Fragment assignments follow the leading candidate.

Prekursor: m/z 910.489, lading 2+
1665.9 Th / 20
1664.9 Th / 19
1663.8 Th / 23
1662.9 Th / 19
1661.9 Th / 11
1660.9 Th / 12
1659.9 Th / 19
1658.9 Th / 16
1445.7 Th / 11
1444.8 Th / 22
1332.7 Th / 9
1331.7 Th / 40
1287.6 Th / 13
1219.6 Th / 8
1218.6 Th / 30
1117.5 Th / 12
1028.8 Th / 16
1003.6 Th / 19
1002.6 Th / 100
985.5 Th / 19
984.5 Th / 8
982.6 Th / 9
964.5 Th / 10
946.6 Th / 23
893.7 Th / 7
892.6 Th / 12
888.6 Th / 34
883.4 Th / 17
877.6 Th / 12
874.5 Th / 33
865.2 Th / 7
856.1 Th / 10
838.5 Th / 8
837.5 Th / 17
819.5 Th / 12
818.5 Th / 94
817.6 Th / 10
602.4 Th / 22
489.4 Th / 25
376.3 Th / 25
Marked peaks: 874.5: y7, 1002.6: y8 +Q, 1117.5: y9 +D, 1218.6: y10 +T, 1331.7: y11 +L, 1444.8: y12 +I, 376.3: b1 +[TMTpro]-A, 489.4: b2 +I, 602.4: b3 +L, 818.5: b5 +TD, 946.6: b6 +Q, 1287.6: b9 +PMI, 984.5: y8-H2O, 985.5: y8-NH3, 819.5: b5 iso1, 1003.6: y8 iso1, 1219.6: y10 iso1, 1332.7: y11 iso1, 1445.7: y12 iso1
Candidate: [TMTpro]-AILTDQPMIC[Carbamidomethyl]TPR [99%]
Molecular formula: C72[13C]7H135N19[15N]2O23S2
Theoretical neutral mass: 1818.9657 Da
Backbone bonds with an ion: 7 of 12
Protein match: Retinol dehydrogenase 10 (RDH10, Q8IZV5)
Position in protein: 279-291
Organism: Homo sapiens
Observed mass: 1818.963 Da
Order not fixed by the main ion series: P7-I9, C10-R13

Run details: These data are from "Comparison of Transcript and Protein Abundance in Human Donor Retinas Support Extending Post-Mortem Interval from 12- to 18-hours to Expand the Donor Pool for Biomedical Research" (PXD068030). The sample was sourced from Homo sapiens. For digestion, trypsin was used. Instrument: Orbitrap Eclipse, CID. Fragments were measured at unit resolution, so match them within 0.5 m/z.